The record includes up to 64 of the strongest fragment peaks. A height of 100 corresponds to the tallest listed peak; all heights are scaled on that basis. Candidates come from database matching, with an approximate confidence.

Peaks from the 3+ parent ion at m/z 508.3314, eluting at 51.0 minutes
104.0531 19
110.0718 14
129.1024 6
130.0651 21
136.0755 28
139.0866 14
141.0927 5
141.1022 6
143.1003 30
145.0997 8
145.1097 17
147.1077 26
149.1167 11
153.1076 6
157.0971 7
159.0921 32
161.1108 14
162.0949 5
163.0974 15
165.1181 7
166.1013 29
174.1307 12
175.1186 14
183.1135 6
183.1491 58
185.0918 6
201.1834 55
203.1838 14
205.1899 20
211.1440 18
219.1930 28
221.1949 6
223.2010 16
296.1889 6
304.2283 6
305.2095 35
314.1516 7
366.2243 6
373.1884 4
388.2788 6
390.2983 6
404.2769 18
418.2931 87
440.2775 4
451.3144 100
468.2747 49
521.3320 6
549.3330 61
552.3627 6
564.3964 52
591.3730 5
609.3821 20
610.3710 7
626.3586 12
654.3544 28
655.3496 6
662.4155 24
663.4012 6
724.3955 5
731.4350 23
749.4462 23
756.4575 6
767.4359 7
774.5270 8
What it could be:
1. TGK[+304.2054]ASIPLK[+304.2054] (0.75)
Fragment assignments:
- y(1)+, 451.3144
- y(2)+, 564.3964
- intact tag, 305.2095
- b(4)+, 662.4155
- b(5)+, 749.4462
- b(5)-H2O+, 731.4350
- y(4)+, 774.5270
- b(5)-H2O++, 366.2243
- b(3)++, 296.1889
- b(3)+, 591.3730

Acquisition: Protein cleavage by trypsin. The instrument in this experiment was Q Exactive.